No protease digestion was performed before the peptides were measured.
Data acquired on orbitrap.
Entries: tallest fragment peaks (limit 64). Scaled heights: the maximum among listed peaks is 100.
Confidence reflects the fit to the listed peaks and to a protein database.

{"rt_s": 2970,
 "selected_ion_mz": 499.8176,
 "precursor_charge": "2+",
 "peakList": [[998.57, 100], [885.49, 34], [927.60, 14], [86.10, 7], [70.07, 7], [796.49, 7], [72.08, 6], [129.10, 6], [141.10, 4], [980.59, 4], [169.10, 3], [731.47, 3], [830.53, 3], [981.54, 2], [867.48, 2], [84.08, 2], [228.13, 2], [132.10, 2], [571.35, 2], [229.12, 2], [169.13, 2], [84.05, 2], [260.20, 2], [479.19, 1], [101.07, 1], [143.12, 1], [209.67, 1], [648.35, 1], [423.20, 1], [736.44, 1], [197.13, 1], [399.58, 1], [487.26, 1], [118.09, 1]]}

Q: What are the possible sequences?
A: {"APVEKTIKL": "90%", "APSGTLVIKL": "5%"}
More than one sequence is compatible with the scan.

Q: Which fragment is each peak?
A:
- 70.07: imm(P)
- 72.08: imm(V)
- 84.05: imm(E-H2O)
- 84.08: imm(K-NH3)
- 86.10: imm(L/I)
- 132.10: y1
- 141.10: a2
- 169.10: b2
- 260.20: y2
- 731.47: y6
- 830.53: y7
- 927.60: y8

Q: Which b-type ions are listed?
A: b2.

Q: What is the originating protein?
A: Structural maintenance of chromosomes flexible hinge domain-containing protein 1 (SMCHD1, A6NHR9), residues 1022 to 1030.

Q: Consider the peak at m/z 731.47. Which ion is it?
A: Ion y6 is the peak at m/z 731.47: the last 6 residues (EKTIKL), charge 1+.

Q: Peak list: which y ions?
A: y1, y2, y6, y7 and y8.